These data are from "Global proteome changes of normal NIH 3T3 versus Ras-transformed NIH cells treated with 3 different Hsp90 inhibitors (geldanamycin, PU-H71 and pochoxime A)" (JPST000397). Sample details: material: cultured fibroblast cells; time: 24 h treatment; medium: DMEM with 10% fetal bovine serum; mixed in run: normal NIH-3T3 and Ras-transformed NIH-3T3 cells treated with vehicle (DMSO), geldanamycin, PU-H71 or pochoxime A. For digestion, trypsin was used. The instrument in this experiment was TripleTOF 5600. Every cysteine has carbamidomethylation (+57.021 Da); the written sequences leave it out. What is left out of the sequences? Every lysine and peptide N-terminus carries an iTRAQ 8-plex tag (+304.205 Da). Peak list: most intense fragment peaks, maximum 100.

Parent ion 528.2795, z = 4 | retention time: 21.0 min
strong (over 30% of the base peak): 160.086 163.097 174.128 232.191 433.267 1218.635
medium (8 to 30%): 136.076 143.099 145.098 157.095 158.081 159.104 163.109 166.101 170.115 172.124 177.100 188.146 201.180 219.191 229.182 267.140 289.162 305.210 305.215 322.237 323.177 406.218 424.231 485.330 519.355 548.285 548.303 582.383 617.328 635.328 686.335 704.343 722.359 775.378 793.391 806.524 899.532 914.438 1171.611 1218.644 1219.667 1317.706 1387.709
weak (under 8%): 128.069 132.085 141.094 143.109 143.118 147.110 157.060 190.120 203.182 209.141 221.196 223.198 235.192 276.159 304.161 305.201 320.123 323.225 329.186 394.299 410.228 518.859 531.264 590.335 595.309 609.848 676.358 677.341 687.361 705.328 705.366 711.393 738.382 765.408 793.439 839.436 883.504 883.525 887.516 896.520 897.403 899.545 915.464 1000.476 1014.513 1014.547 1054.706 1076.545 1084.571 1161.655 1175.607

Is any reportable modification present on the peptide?
None.

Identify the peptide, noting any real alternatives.
QDSSAVGFDYKER
Confidence: confident

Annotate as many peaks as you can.
304.161 = y2, 899.532 = y4, 1014.547 = y5, 1218.644 = y7, 1317.706 = y8, 738.382 = y10++, 839.436 = y12++, 433.267 = b1, 548.303 = b2, 635.328 = b3, 722.359 = b4, 793.391 = b5, 531.264 = b2-NH3, 617.328 = b3-H2O, 704.343 = b4-H2O, 705.328 = b4-NH3, 775.378 = b5-H2O, 136.076 = imm Y, 305.210 = tag ion

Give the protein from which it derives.
Src substrate cortactin (Cttn, Q60598), residues 280 to 292.

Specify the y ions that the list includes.
y2, y4, y5, y7, y8, y10 and y12.

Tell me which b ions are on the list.
b1, b2, b3, b4 and b5.

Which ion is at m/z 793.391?
m/z: 793.391 | Ion: b5 | Description: the first 5 residues (QDSSA), charge 1+